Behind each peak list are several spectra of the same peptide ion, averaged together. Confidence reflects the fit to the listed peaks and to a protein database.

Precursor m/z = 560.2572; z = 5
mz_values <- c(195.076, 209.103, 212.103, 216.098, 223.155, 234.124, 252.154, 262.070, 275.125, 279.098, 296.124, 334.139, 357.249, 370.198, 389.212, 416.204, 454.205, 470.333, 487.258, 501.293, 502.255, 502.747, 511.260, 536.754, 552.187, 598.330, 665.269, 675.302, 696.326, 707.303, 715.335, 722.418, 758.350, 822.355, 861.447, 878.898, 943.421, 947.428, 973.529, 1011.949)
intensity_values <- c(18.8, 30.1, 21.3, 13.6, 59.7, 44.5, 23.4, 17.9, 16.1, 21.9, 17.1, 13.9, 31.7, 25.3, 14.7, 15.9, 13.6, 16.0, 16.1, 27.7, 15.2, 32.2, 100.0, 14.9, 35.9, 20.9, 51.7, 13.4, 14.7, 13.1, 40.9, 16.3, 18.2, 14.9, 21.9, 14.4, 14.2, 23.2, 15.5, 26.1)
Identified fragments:
223.16 → a2+
279.10 → y2-NH3+
296.12 → y2+
370.20 → b3-H2O+
501.29 → b4+
696.33 → b18+++
715.34 → b19+++
758.35 → b20+++
973.53 → b8+
Peptide: LHHIMLDIHHAC(cam)VEHGGEGEQTNY
Estimated confidence: high
Close rivals: none
Modified residues: carbamidomethylation on C12 | Formula: C119H177N37O38S2 | Monoisotopic mass: 2796.2497 Da | Intensity explained: 25% | Backbone bonds with an ion: 6 of 23 | Protein's organism: Escherichia coli | Stretches of unproven order: L1-I4, M5-I8, H9-E18, Q21-T22, N23-Y24

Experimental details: Taxonomy: Escherichia coli. Note that fragmentation was by HCD.